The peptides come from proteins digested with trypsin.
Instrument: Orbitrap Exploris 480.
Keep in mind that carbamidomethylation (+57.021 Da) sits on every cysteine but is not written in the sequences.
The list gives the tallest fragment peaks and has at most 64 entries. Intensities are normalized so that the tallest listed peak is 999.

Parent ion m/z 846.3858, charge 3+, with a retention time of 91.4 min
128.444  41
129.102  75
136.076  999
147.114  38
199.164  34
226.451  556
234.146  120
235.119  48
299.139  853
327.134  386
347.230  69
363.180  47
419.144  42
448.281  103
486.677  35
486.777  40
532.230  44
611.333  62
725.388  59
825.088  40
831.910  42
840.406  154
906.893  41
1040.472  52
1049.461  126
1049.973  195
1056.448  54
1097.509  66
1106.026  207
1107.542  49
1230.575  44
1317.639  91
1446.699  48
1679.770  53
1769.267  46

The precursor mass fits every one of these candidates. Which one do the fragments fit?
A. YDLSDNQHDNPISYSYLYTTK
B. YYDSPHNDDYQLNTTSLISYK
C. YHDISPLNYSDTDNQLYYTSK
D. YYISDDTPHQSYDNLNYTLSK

Answer: D
The b and y ions that match come to 1 for A, 3 for B, 2 for C and 13 for D.

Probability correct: 99%
Assignments: 136.076 -> Imm-Y; 299.139 -> a2; 327.134 -> b2; 1106.026 -> y19++; 840.406 -> y14++; 1049.461 -> y18++; 234.146 -> y2; 448.281 -> y4; 1317.639 -> y11; 129.102 -> y1-H2O; 347.230 -> y3; 1097.509 -> y19-NH3++; 611.333 -> y5; 725.388 -> y6; 1679.770 -> y14; 1040.472 -> y18-H2O++; 235.119 -> internal PH; 363.180 -> internal PHQ; 419.144 -> internal SDDT; 906.893 -> b15++; 147.114 -> y1